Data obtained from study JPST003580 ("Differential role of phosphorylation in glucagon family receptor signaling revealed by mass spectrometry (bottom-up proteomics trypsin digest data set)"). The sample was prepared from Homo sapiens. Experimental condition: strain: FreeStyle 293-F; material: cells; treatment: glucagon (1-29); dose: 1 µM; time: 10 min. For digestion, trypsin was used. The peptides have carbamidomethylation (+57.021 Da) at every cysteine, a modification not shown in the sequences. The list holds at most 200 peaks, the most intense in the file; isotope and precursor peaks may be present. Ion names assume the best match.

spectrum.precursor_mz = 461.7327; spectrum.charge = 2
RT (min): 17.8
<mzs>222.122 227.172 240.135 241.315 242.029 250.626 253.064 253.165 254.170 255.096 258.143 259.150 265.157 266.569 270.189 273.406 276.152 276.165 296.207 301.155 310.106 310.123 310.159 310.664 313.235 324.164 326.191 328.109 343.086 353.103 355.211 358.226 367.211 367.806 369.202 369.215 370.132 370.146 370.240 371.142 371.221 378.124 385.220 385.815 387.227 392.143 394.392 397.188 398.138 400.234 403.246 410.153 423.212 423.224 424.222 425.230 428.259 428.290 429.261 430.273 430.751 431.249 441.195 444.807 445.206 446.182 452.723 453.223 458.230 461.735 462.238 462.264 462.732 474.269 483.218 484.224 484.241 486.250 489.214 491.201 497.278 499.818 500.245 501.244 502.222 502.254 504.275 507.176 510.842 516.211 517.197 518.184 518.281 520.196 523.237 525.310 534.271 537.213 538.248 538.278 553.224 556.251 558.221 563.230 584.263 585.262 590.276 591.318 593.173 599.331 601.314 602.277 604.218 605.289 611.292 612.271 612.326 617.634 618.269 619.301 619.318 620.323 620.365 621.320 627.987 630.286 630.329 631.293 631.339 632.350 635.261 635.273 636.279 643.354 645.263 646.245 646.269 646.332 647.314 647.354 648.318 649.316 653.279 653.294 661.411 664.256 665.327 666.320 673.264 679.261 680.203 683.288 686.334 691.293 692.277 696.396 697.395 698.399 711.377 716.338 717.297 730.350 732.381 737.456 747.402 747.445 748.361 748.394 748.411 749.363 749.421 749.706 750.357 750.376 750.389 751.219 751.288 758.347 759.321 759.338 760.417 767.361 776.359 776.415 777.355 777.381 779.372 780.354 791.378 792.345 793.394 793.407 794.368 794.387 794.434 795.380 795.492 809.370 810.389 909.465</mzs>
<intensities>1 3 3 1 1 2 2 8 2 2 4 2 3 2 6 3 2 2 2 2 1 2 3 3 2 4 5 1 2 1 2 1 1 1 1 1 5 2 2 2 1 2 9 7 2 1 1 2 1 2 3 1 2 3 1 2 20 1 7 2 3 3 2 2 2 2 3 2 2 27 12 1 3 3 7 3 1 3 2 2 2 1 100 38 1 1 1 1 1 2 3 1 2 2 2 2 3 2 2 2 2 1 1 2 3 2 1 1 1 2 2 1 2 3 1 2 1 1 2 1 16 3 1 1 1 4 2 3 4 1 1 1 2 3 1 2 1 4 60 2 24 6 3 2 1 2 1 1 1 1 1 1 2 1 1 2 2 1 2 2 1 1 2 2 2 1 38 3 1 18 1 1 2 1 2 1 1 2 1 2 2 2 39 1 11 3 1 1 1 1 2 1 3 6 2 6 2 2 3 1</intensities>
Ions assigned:
250.626 → b4(2+)
253.165 → b2-NH3
254.170 → b2-NH3 iso1
258.143 → y2-H2O
270.189 → b2
276.152 → y2
324.164 → b5(2+)
367.211 → b3-H2O
385.220 → b3
392.143 → int. DFE
423.224 → y3
452.723 → p-H2O(2+)
453.223 → p-H2O(2+) iso1
461.735 → p(2+)
462.238 → p(2+) iso1
483.218 → b4-NH3
484.224 → b4-NH3 iso1
500.245 → b4
501.244 → b4 iso1
538.248 → y4
619.318 → a5
620.323 → a5 iso1
630.286 → b5-NH3
631.293 → b5-NH3 iso1
635.261 → y5-H2O
647.314 → b5
648.318 → b5 iso1
649.316 → b5 iso2
653.279 → y5
748.361 → a6
749.363 → a6 iso1
758.347 → b6-H2O
759.321 → b6-NH3
776.359 → b6
791.378 → y6-H2O
792.345 → y6-NH3
809.370 → y6
Possible sequences:
1. LRDDFEK - 99%
Molecular formula: C40H63N11O14 | Error: -5.1 ppm | Explained intensity: 58% | Backbone bonds with an ion: 6 of 6 | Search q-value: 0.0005 | Source protein: Thyroid hormone receptor-associated protein 3 (THRAP3, Q9Y2W1) | Location: 414-420 | Species: Homo sapiens